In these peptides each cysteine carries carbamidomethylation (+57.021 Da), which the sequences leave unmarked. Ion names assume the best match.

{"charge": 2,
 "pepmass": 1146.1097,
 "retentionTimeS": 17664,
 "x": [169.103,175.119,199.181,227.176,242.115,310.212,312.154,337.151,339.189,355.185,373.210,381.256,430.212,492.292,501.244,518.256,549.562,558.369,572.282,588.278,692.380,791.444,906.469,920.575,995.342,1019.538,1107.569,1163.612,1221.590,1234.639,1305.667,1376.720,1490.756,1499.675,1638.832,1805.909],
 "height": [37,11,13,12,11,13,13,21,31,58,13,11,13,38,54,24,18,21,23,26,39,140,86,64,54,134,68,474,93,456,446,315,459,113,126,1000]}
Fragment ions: 175.119 y1 +R | 492.292 y4 +FLG | 692.380 y6 +AE | 791.444 y7 +V | 906.469 y8 +D | 1019.538 y9 +I | 1163.612 y11 +GS | 1234.639 y12 +A | 1305.667 y13 +A | 1376.720 y14 +A | 1490.756 y15 +N | 1805.909 y18 +PAF | 227.176 b2 +LI | 310.212 b3-H2O | 381.256 b4-H2O | 199.181 a2 | 373.210 int(ITAS) | 430.212 int(PAFN) | 501.244 int(PAFNA) | 572.282 int(PAFNAA)
Candidates, best first:
1. LITASPAFNAAAGSIDVAEFLGR 0.99
Mods: none | Elemental formula: C103H163N27O32 | Monoisotopic mass: 2290.1957 Da | Cleavages seen: 13 of 22 | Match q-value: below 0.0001 | Protein match: Serine/threonine-protein phosphatase (BN1205_000500, A0A125YM36) | Species: Toxoplasma gondii | Stretches of unproven order: T3-S5, P6-F8, G13-S14, A18-E19, F20-G22

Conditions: Organisms in this study: Homo sapiens and Toxoplasma gondii RH. Conditions of this sample: strain: RH AP2XII-1 mAID / AP2XI-2 mAID; material: infected human foreskin fibroblast cells; genotype: AP2XII-1 and AP2XI-2 conditional double knockdown (auxin-inducible degron); treatment: indole-3-acetic acid (AP2 depletion); time: 48 h; medium: DMEM with 10% fetal bovine serum. Digestion: trypsin. Instrument for these spectra: Q Exactive HF.